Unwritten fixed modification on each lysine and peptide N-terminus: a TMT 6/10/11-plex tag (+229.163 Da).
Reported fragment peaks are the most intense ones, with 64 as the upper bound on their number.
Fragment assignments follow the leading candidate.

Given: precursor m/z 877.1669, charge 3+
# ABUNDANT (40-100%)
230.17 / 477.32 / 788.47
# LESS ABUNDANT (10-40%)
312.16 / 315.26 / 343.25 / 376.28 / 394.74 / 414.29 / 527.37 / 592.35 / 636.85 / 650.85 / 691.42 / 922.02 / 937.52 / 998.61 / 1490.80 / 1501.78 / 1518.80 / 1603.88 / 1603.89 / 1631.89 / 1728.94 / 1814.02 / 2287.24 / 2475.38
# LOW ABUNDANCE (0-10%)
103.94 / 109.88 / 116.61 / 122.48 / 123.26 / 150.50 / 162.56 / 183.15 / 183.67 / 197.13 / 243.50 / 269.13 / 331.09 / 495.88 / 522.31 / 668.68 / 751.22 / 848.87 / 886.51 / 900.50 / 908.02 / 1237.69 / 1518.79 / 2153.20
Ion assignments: 197.13 [internal PV] | 230.17 [cleaved tag] | 312.16 [internal PVD] | 315.26 [a_1] | 343.25 [b_1] | 376.28 [y_1] | 394.74 [y_5++] | 414.29 [b_2] | 477.32 [y_2] | 527.37 [b_3] | 592.35 [y_3] | 650.85 [b_9++] | 691.42 [y_4] | 788.47 [y_5] | 886.51 [b_6] | 998.61 [y_7] | 1490.80 [a_11] | 1501.78 [b_11-NH3] | 1518.80 [b_11] | 1603.89 [a_12] | 1631.89 [b_12] | 1728.94 [b_13] | 2287.24 [y_18]
Leading candidate: IAITEEREEAFLPIPVDTK
Est. probability: 0.99
Modified residues: only the fixed ones | Chemical formula: C114[13C]8H199N25[15N]2O36 | Monoisotopic mass: 2628.4780 Da | Error: +0.3 ppm | Matched intensity: 71% | Cleavages seen: 13 of 18 | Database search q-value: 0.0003 | Taxon: Canis lupus | Observed mass: 2628.479 Da | Residues whose order the peaks leave open: T4-E6, R7-E9, A10-F11

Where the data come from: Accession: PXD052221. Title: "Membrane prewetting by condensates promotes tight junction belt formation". The material is from Canis lupus familiaris. Sample details: strain: MDCK-II. The sample was digested using trypsin. Analysis was carried out on Orbitrap Fusion Lumos.